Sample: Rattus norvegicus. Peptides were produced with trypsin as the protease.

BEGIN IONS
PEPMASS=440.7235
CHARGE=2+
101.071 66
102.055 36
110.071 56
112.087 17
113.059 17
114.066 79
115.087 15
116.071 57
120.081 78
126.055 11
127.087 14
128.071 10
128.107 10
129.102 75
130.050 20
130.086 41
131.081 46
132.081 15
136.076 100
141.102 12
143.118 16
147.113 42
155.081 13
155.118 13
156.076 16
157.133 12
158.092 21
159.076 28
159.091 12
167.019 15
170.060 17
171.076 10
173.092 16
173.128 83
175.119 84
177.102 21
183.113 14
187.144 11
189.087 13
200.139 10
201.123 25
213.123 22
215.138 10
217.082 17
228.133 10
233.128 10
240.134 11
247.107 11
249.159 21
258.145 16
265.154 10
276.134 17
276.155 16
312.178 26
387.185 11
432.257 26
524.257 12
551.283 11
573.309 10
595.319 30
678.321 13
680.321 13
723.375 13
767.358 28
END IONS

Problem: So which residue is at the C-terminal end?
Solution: That is lysine (K).

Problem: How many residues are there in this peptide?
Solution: Peptide length = 7 residues.

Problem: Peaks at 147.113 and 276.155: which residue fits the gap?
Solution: The interval measures 129.042 and matches glutamate (E), residue mass 129.043.

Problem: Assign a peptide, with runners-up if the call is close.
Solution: LSEFQEK [very high, 98%]

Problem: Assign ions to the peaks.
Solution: {"y1": 147.113, "y2": 276.155, "y4": 551.283, "y5": 680.321, "y6": 767.358, "b2": 201.123, "y1-H2O": 129.102, "y1-NH3": 130.086, "y2-H2O": 258.145, "y3-NH3": 387.185, "b2-H2O": 183.113, "a2": 173.128, "imm(Q)": 101.071, "imm(E)": 102.055, "imm(F)": 120.081}